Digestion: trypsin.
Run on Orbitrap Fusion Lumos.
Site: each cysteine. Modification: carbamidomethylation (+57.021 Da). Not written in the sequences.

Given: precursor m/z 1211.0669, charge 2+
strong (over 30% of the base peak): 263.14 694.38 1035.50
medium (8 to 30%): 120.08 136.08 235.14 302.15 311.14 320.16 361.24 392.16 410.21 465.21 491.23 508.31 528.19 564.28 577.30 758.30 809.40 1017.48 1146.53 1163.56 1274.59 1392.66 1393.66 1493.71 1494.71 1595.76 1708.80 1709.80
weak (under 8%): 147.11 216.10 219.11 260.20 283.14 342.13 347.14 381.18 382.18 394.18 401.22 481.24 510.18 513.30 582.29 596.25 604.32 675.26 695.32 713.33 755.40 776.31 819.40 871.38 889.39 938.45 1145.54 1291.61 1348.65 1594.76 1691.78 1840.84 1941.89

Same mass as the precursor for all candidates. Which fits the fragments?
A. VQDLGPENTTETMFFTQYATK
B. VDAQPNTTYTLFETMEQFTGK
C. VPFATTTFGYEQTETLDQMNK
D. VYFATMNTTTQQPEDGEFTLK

It's D: VYFATMNTTTQQPEDGEFTLK.

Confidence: 99%
Peak annotations: 120.08 -> imm. F | 136.08 -> imm. Y | 147.11 -> y1 | 216.10 -> int. NT | 219.11 -> int. FA | 235.14 -> a2 | 260.20 -> y2 | 263.14 -> b2 | 283.14 -> int. YF-CO | 302.15 -> int. FAT-H2O | 311.14 -> int. YF | 320.16 -> int. FAT | 342.13 -> int. PED | 347.14 -> int. TMN | 361.24 -> y3 | 382.18 -> int. YFA | 410.21 -> b3 | 481.24 -> b4 | 508.31 -> y4 | 528.19 -> int. PEDGE | 564.28 -> b5-H2O | 582.29 -> b5 | 675.26 -> int. PEDGEF | 694.38 -> y6 | 695.32 -> b6-H2O | 713.33 -> b6 | 809.40 -> y7 | 938.45 -> y8 | 1017.48 -> y9-H2O | 1035.50 -> y9 | 1145.54 -> y10-H2O | 1146.53 -> y10-NH3 | 1163.56 -> y10 | 1274.59 -> y11-NH3 | 1291.61 -> y11 | 1392.66 -> y12 | 1393.66 -> y12 13C | 1493.71 -> y13 | 1494.71 -> y13 13C | 1594.76 -> y14 | 1595.76 -> y14 13C | 1691.78 -> y15-NH3 | 1708.80 -> y15 | 1709.80 -> y15 13C
Probable co-eluting peptide: GNVPFM(+15.99)VLTVTNNTVGGQPVSM(+15.99)K (2+), giving 381.18 -> y3 | 577.30 -> y5 | 819.40 -> y8 | 1348.65 -> y13